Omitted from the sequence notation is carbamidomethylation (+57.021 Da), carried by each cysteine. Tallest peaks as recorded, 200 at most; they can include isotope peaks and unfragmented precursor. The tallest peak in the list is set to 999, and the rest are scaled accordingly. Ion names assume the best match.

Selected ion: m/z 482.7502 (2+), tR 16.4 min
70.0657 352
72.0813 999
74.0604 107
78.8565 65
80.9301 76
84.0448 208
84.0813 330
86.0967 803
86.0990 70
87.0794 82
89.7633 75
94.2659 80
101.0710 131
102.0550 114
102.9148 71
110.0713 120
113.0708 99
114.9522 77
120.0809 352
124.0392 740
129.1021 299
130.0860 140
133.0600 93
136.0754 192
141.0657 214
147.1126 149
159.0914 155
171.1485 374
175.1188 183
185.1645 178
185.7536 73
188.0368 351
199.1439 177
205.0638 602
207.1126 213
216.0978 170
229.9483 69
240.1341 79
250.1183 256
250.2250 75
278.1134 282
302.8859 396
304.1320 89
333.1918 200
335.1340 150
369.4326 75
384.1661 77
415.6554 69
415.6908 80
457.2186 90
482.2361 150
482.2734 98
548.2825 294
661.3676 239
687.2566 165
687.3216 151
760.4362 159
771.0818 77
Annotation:
y1 +K 147.1126
y2 +W 333.1918
y4 +SQ 548.2825
y5 +L 661.3676
y6 +V 760.4362
b2 +GM(ox) 205.0638
b3 +V 304.1320
y1-H2O 129.1021
y1-NH3 130.0860
b2-CH4SO 141.0657
b3-CH4SO 240.1341
imm(V) 72.0813
imm(Q-NH3) 84.0448
imm(K-NH3) 84.0813
imm(L/I) 86.0967
imm(Q) 101.0710
imm(W) 159.0914
Peptide: GM(ox)VLSQWK - very high
PTMs: oxidation on M2
Elemental formula: C43H69N11O12S
Calculated monoisotopic mass: 963.4848 Da
Error: +1.1 ppm
Intensity explained: 43%
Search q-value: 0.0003
Protein match: F-box only protein 40 (Fbxo40, P62932)
Precursor neutral mass: 963.486 Da

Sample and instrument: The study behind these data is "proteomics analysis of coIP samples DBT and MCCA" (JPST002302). The sample derives from Mus musculus. Recorded for this sample: genotype: wild type; treatment: IgG control pull-down. Digested with trypsin. Spectra were acquired by HCD fragmentation; the instrument was Q Exactive.